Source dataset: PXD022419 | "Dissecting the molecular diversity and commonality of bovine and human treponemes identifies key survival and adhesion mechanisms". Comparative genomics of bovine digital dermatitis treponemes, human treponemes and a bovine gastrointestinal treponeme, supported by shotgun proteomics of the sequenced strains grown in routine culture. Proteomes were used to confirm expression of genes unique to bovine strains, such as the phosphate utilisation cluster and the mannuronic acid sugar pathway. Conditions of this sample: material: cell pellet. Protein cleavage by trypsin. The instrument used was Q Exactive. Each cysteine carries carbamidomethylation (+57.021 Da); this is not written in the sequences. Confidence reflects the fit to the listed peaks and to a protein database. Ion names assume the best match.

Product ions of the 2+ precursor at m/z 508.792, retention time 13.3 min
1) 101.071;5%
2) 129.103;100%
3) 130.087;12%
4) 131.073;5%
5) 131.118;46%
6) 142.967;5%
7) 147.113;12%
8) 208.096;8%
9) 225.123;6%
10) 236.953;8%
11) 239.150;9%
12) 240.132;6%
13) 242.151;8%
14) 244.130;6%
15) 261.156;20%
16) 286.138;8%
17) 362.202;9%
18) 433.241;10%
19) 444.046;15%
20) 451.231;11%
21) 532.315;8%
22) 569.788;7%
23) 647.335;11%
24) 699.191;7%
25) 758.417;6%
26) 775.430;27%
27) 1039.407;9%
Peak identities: 147.113 (y1+), 261.156 (y2+), 362.202 (y3+), 433.241 (y4+), 532.315 (y5+), 647.335 (y6+), 775.430 (y7+), 242.151 (b2+), 129.103 (y1-H2O+), 130.087 (y1-NH3+), 244.130 (y2-NH3+), 225.123 (b2-NH3+), 286.138 (internal DVA), 101.071 (immonium Q)
Best candidate: IQKDVATNK (confidence 0.99)
Stretches of unproven order: I1-Q2